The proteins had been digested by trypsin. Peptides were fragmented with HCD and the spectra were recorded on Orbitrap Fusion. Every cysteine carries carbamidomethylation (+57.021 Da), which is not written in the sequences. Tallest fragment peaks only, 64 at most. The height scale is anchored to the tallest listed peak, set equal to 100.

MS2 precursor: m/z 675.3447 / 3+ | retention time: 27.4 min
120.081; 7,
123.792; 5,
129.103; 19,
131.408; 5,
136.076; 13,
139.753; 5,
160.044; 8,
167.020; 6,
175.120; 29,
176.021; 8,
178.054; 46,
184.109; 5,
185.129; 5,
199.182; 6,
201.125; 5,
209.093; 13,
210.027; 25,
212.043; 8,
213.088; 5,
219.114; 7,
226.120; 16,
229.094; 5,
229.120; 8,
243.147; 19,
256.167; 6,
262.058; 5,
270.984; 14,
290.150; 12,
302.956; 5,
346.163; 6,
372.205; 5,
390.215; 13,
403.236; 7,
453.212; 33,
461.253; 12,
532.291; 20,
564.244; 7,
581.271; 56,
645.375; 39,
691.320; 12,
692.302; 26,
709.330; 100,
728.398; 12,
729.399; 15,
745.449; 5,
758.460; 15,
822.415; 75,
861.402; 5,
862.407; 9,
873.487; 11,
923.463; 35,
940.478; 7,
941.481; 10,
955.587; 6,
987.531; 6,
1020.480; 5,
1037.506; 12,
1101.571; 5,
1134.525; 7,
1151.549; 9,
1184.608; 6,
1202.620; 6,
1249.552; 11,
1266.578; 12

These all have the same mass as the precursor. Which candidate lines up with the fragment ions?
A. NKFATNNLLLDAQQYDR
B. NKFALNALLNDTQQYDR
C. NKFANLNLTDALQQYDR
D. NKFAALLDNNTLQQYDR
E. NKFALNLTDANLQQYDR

Chosen: D (NKFAALLDNNTLQQYDR). Looking at matched b and y ions, we get 8 for A, 8 for B, 10 for C, 20 for D and 10 for E.

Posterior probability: 0.99
Fragment annotation: 175.120 [y(1)] | 290.150 [y(2)] | 453.212 [y(3)] | 581.271 [y(4)] | 709.330 [y(5)] | 822.415 [y(6)] | 923.463 [y(7)] | 1037.506 [y(8)] | 1151.549 [y(9)] | 1266.578 [y(10)] | 243.147 [b(2)] | 390.215 [b(3)] | 461.253 [b(4)] | 532.291 [b(5)] | 645.375 [b(6)] | 758.460 [b(7)] | 873.487 [b(8)] | 987.531 [b(9)] | 1101.571 [b(10)] | 1202.620 [b(11)] | 564.244 [y(4)-NH3] | 691.320 [y(5)-H2O] | 692.302 [y(5)-NH3] | 346.163 [y(5)-H2O 2+] | 1020.480 [y(8)-NH3] | 1134.525 [y(9)-NH3] | 1249.552 [y(10)-NH3] | 226.120 [b(2)-NH3] | 372.205 [b(3)-H2O] | 1184.608 [b(11)-H2O] | 185.129 [AL internal] | 201.125 [LD-CO internal] | 219.114 [FA internal] | 229.094 [NN internal] | 229.120 [LD internal] | 256.167 [AAL internal] | 403.236 [FAAL internal] | 120.081 [imm F] | 136.076 [imm Y]